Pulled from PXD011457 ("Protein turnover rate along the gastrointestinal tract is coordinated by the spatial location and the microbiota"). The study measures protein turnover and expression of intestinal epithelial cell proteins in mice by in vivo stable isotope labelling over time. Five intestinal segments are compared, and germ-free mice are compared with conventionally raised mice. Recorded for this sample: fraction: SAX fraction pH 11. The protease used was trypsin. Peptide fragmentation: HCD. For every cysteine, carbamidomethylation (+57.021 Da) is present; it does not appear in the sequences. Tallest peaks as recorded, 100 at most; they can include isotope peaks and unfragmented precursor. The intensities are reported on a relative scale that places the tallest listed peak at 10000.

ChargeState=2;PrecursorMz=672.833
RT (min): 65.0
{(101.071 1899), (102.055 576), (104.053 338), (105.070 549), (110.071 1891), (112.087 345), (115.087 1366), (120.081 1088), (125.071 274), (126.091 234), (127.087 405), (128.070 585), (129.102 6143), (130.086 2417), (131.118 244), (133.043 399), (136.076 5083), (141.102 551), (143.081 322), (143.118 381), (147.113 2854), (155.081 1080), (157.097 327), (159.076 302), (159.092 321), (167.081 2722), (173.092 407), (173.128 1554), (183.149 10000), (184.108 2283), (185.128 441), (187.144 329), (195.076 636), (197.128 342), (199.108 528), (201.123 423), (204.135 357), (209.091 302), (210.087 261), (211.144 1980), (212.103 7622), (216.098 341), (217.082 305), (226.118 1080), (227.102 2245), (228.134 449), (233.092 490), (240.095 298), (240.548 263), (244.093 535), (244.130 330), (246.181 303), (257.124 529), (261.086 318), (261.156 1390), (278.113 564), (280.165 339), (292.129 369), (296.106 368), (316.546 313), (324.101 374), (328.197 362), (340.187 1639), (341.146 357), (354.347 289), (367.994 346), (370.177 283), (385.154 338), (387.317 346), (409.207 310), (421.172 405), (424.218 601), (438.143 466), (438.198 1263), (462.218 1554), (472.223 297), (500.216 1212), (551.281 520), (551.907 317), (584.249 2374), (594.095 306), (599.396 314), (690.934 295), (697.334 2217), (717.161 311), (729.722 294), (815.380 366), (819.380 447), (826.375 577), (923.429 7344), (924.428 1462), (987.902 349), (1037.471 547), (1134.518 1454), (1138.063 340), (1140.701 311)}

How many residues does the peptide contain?
The peptide is 11 residues long.

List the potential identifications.
PIPNPEICYNK
Confidence: high, 99%
Next best: none

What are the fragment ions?
  183.15 a2
  212.10 internal PN
  923.43 y7
  129.10 y1-18
  136.08 imm Y
  147.11 y1
  130.09 y1-17
  584.25 y4
  184.11 internal PN-28
  227.10 internal PE
  697.33 y5
  211.14 b2
  340.19 internal PEI
  462.22 y7^2+
  924.43 y7 isotope
  1134.52 y9
  261.16 y2
  438.20 internal PNPE
  500.22 internal PEIC
  424.22 y3
  826.38 y6
  102.06 imm E
  278.11 internal YN
  1037.47 y8
  199.11 internal PE-28
  551.28 internal PNPEI
  438.14 internal CYN
  133.04 imm C(cam)
  324.10 internal CY
  296.11 internal CY-28
  341.15 internal NPE
  244.13 y2-17
  209.09 internal PE-18